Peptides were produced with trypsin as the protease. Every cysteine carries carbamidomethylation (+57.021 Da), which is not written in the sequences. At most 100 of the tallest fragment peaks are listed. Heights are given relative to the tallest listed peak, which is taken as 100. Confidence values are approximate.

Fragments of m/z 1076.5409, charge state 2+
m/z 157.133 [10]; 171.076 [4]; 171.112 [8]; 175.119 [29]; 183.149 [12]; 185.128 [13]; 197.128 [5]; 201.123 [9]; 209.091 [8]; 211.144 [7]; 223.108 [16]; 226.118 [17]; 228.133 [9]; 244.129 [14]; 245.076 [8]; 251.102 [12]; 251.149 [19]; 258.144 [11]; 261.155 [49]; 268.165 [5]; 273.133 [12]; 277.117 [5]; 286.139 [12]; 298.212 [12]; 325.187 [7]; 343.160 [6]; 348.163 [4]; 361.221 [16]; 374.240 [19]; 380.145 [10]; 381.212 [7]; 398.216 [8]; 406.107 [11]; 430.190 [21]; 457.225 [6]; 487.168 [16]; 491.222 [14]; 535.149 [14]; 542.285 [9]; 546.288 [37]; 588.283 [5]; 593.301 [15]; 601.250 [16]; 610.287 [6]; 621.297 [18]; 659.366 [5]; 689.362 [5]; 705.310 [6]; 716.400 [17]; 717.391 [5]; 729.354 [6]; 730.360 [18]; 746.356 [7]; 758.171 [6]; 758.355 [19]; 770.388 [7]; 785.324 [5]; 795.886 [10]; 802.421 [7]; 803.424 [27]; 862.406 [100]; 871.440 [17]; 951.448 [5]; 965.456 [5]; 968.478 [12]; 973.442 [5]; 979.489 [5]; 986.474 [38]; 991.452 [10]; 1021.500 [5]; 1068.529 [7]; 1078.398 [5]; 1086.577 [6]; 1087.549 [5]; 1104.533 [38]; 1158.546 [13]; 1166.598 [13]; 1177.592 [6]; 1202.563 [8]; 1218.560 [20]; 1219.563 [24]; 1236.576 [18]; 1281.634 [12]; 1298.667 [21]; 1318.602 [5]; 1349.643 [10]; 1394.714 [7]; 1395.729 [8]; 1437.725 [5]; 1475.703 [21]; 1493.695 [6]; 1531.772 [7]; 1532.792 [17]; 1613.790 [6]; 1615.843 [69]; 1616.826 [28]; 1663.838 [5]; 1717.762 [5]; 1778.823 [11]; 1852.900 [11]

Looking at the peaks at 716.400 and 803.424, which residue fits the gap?
Difference 87.024, in line with serine (S) (residue mass 87.032).

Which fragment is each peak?
261.155  y2 +NK
374.240  y3 +I
546.288  y5 +GD
659.366  y6 +I
716.400  y7 +G
803.424  y8 +S
1166.598  y11 +SYL
1281.634  y12 +D
1394.714  y13 +L
1531.772  y14 +H
621.297  b6
758.355  b7 +H
871.440  b8 +L
986.474  b9 +D
1236.576  b11 +SY
1349.643  b12 +L
1493.695  b14 +SG
1778.823  b17 +IGD
244.129  y2-NH3
1218.560  b11-H2O
1475.703  b14-H2O
286.139  a3
593.301  a6
730.360  a7
228.133  internal-GIG
258.144  internal-LSG
268.165  internal-PLG
343.160  internal-DIN
542.285  internal-PLGHH
1219.563  b11-H2O isotope
1395.729  y13 isotope

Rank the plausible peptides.
1. DTPLGHHLDSYLSGIGDINK - 0.99